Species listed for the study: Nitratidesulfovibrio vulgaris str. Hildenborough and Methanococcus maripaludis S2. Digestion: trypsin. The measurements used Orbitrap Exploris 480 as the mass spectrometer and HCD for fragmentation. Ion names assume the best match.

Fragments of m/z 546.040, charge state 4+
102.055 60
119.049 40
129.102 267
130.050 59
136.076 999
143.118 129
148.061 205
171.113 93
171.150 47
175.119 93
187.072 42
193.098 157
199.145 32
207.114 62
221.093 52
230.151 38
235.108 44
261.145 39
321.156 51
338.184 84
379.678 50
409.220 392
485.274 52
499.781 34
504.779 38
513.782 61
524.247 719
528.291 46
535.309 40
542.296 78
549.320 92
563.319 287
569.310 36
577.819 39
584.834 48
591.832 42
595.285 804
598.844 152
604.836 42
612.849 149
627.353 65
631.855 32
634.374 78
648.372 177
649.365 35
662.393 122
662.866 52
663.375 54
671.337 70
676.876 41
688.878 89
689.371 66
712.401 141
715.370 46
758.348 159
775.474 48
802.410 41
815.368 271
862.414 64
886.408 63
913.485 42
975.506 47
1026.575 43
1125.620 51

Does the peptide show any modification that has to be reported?
No, none.

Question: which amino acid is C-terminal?
R (arginine).

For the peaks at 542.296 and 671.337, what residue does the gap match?
The distance between the peaks is 129.041, which fits the residue mass of glutamate (E), 129.043.

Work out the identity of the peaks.
102.055 -> E immonium, 136.076 -> Y immonium, 143.118 -> a2, 171.113 -> b2, 171.150 -> internal VV-CO, 175.119 -> y1, 187.072 -> internal DA, 193.098 -> internal GY-CO, 199.145 -> internal VV, 207.114 -> internal YA-CO, 221.093 -> internal GY, 235.108 -> internal YA, 321.156 -> y2-NH3, 338.184 -> y2, 379.678 -> y6++, 409.220 -> y3, 485.274 -> b5, 504.779 -> b10-H2O++, 513.782 -> b10++, 524.247 -> y4, 542.296 -> b6, 563.319 -> b11++, 595.285 -> y5, 612.849 -> b12++, 648.372 -> b13++, 671.337 -> b7, 712.401 -> b15++, 758.348 -> y6, 815.368 -> y7, 886.408 -> y8, 1125.620 -> b11

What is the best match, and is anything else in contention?
AVKDAGENKIVVAAGYADAYR (secure, 99%)
Probably mixed in: TKSFVVIEKTENLE (3+), giving 148.061 -> y1, 230.151 -> b2, 261.145 -> y2, 662.393 -> b6, 775.474 -> b7, 862.414 -> y7, 975.506 -> y8